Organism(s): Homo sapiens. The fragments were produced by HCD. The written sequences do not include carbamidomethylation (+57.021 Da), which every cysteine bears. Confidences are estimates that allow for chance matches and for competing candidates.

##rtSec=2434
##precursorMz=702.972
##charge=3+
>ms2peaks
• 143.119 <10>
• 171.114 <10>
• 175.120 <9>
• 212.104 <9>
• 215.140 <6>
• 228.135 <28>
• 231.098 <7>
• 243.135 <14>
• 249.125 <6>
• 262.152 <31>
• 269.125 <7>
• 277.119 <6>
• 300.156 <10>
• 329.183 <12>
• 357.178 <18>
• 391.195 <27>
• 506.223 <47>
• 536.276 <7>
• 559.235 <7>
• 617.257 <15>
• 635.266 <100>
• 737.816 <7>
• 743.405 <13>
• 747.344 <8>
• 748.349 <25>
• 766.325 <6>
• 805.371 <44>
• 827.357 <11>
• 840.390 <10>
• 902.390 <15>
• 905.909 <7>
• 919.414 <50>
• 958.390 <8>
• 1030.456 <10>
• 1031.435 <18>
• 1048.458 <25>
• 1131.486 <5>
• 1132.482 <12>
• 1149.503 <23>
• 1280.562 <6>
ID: GGLESDGPNMTENGLEDESR
Conf.: 99%
Modified residues: none; Elemental formula: C82H131N25O38S; Calculated mass: 2105.8808 Da; Matched intensity: 91%; Observed mass: 2105.894 Da; Order not fixed by the main ion series: G1-L3, S5-D6, G7-N9
Fragment matches: [(143.119, "int. GL-CO"), (171.114, "int. GL"), (175.120, "y1+"), (212.104, "int. PN"), (215.140, "int. LE-CO"), (228.135, "b3+"), (231.098, "int. TE"), (243.135, "int. LE"), (262.152, "y2+"), (269.125, "int. GPN"), (300.156, "int. GLE"), (329.183, "a4+"), (357.178, "b4+"), (391.195, "y3+"), (506.223, "y4+"), (559.235, "b6+"), (617.257, "y5-H2O+"), (635.266, "y5+"), (737.816, "y13-NH3++"), (748.349, "y6+"), (766.325, "y14-NH3++"), (805.371, "y7+"), (827.357, "b9+"), (902.390, "y8-NH3+"), (919.414, "y8+"), (958.390, "b10+"), (1030.456, "y9-H2O+"), (1031.435, "y9-NH3+"), (1048.458, "y9+"), (1131.486, "y10-H2O+"), (1132.482, "y10-NH3+"), (1149.503, "y10+")]